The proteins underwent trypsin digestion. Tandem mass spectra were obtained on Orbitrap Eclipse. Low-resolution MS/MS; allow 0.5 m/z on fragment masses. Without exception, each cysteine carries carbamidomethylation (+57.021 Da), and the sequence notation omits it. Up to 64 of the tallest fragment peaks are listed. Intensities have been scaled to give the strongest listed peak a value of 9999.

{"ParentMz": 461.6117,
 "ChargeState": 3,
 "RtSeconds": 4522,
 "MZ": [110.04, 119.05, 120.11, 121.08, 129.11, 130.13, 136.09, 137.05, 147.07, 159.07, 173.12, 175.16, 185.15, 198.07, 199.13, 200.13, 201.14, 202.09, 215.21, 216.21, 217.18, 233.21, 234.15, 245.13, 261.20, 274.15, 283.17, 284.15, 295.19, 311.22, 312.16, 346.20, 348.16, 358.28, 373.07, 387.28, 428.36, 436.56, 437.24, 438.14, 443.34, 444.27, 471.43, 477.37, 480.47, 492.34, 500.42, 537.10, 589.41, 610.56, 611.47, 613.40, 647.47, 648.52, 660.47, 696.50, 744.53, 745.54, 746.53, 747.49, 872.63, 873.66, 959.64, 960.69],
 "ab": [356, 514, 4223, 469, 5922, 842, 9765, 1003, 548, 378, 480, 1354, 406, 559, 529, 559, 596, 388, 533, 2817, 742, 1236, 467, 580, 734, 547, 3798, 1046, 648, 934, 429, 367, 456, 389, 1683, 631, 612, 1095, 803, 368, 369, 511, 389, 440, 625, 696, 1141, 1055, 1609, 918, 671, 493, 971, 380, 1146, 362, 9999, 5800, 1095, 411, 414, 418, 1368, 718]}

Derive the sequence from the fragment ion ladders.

The precursor ion (m/z 461.6117, charge 3+) has a neutral mass of 1381.813 Da.

The y series goes from the C-terminus, and its starting value is water plus a proton (19.018):
y1 175.16: +156.14 = R
y2 274.15: +98.99 = V
y3 387.28: +113.13 = L/I
y4 500.42: +113.14 = L/I
y5 647.47: +147.05 = F
y6 744.53: +97.06 = P
y7 872.63: +128.10 = K/Q
y8 959.64: +87.01 = S
Between the last y ion and the whole peptide (MH+): 423.18 = residues not identified by this step

So far the sequence reads [gap 423.18]S(K/Q)PFLLVR, with masses in place of the unread parts. Read L as L or I.

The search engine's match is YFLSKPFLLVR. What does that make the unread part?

423.18 Da is YFL, whose residues add up to 423.216.
Its calculated mass is 1381.812 Da, and the precursor gives 1381.813.

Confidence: high, 99%
Annotation:
y1 175.16
y2 274.15
y3 387.28
y4 500.42
y5 647.47
y6 744.53
y6^2+ 373.07
y7 872.63
y7^2+ 437.24
y8 959.64
y8^2+ 480.47
y9^2+ 537.10
y10^2+ 610.56
b2 311.22
a2 283.17
imm. F 120.11
imm. Y 136.09
y5 iso1 648.52
y6 iso1 745.54
y8 iso1 960.69